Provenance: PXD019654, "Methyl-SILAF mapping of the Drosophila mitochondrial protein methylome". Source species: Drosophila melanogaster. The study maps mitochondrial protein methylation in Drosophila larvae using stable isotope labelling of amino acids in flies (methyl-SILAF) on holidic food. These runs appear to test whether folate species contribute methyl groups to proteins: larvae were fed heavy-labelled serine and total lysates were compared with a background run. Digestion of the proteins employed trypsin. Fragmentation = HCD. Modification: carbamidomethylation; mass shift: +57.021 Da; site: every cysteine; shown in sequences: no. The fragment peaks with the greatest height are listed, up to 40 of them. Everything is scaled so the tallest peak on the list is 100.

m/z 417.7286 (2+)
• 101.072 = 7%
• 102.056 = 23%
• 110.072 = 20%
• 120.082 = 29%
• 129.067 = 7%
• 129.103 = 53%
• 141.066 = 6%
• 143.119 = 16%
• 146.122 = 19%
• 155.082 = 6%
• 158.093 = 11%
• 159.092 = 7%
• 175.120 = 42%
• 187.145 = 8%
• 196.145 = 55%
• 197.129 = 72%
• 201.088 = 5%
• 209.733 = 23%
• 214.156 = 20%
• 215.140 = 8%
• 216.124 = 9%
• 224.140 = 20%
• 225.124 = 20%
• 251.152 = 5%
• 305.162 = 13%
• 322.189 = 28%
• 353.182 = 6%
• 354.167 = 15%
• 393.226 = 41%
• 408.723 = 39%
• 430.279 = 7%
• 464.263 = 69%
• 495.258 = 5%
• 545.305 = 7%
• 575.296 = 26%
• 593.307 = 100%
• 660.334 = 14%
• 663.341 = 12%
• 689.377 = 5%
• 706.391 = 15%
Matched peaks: 175.120 (y1 +R); 322.189 (y2 +F); 393.226 (y3 +A); 464.263 (y4 +A); 593.307 (y5 +E); 706.391 (y6 +L); 660.334 (b6); 158.093 (y1-NH3); 305.162 (y2-NH3); 575.296 (y5-H2O); 224.140 (b2-H2O); 225.124 (b2-NH3); 353.182 (b3-H2O); 354.167 (b3-NH3); 495.258 (b5-H2O); 101.072 (a1); 214.156 (a2); 408.723 (prec-H2O++); 201.088 (internal EA); 102.056 (immonium E); 120.082 (immonium F)
Candidates: {"QLEAAFR": "firm, 99%"}
Modifications: none
Formula: C37H59N11O11
Mass error: +3.7 ppm
Intensity explained: 61%
Cleavages seen: 6 of 6
Precursor neutral mass: 833.443 Da
Peptide ends: one end was not made by the enzyme
Order taken from the database: none